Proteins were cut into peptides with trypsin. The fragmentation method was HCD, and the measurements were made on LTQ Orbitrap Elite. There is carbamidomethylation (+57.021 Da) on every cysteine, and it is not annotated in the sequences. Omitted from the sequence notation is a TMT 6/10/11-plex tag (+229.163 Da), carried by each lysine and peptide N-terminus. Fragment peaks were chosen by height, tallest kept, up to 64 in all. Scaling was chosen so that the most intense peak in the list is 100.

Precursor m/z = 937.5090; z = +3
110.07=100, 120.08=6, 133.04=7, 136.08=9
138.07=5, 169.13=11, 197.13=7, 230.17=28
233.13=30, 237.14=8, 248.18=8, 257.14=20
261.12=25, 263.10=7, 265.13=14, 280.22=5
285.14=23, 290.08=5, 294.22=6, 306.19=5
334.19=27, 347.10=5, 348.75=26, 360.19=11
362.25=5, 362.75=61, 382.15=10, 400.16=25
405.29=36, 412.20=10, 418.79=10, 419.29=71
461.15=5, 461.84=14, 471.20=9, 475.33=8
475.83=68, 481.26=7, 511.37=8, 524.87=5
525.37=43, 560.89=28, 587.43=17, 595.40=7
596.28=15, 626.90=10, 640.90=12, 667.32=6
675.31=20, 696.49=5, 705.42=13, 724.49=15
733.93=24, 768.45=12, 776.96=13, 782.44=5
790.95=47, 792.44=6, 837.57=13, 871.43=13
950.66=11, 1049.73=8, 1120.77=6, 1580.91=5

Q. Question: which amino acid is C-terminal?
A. Valine [V].

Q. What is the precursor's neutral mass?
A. By the relation M = (m/z − 1.00728) × 3, M is 2809.505 Da.

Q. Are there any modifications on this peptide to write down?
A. No, nothing to report.

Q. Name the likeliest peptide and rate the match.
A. KHIIVACEGNPYVPVHFDASV - very strong, 99%

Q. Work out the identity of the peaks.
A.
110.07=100 [Imm-H], 120.08=6 [Imm-F], 133.04=7 [Imm-C(cam)], 136.08=9 [Imm-Y]
138.07=5 [unassigned], 169.13=11 [internal VP-CO], 197.13=7 [internal VP], 230.17=28 [tag ion]
233.13=30 [internal PY-CO], 237.14=8 [internal VH], 248.18=8 [unassigned], 257.14=20 [internal HF-CO]
261.12=25 [internal PY], 263.10=7 [internal FD], 265.13=14 [unassigned], 280.22=5 [unassigned]
285.14=23 [internal HF], 290.08=5 [internal CE], 294.22=6 [b1^2], 306.19=5 [unassigned]
334.19=27 [internal PVH], 347.10=5 [internal CEG], 348.75=26 [unassigned], 360.19=11 [internal PYV]
362.25=5 [unassigned], 362.75=61 [b2^2], 382.15=10 [unassigned], 400.16=25 [internal HFD]
405.29=36 [unassigned], 412.20=10 [unassigned], 418.79=10 [unassigned], 419.29=71 [b3^2]
461.15=5 [internal CEGN], 461.84=14 [unassigned], 471.20=9 [internal HFDA], 475.33=8 [unassigned]
475.83=68 [b4^2], 481.26=7 [internal PVHF], 511.37=8 [unassigned], 524.87=5 [unassigned]
525.37=43 [b5^2], 560.89=28 [b6^2], 587.43=17 [b1], 595.40=7 [unassigned]
596.28=15 [internal PVHFD], 626.90=10 [unassigned], 640.90=12 [b7^2], 667.32=6 [internal PVHFDA]
675.31=20 [y6], 696.49=5 [a2], 705.42=13 [b8^2], 724.49=15 [b2]
733.93=24 [b9^2], 768.45=12 [unassigned], 776.96=13 [unassigned], 782.44=5 [b10-NH3^2]
790.95=47 [b10^2], 792.44=6 [unassigned], 837.57=13 [b3], 871.43=13 [y8]
950.66=11 [b4], 1049.73=8 [b5], 1120.77=6 [b6], 1580.91=5 [b10]